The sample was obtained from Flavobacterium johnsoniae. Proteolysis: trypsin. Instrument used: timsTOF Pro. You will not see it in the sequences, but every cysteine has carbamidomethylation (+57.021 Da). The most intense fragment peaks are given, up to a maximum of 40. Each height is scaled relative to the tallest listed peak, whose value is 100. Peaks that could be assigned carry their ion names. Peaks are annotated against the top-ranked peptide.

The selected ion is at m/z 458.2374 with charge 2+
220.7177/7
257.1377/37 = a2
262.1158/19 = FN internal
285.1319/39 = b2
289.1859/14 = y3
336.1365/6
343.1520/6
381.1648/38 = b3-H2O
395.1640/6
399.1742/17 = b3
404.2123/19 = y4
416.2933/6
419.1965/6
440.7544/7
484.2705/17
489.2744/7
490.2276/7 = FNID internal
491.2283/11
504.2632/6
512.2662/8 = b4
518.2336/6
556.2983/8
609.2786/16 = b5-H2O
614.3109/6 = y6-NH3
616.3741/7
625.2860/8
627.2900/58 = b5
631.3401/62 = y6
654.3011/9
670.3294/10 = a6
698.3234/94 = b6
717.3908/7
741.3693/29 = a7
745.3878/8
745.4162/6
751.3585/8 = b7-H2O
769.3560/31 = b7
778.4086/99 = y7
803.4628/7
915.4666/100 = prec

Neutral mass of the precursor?
Neutral mass: 914.460 Da; formula: (m/z − 1.00728) × 2.

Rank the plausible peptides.
HFNIDAAK
How sure: almost certain

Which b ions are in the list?
b2, b3, b4, b5, b6 and b7.

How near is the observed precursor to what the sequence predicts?
Compared with the calculated m/z (458.2378), the error amounts to -0.8 ppm.

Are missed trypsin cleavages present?
No site was missed.

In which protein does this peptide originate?
SusD family protein (SAMN05444388_11092, A0A1M5SQE6), residues 206 to 213.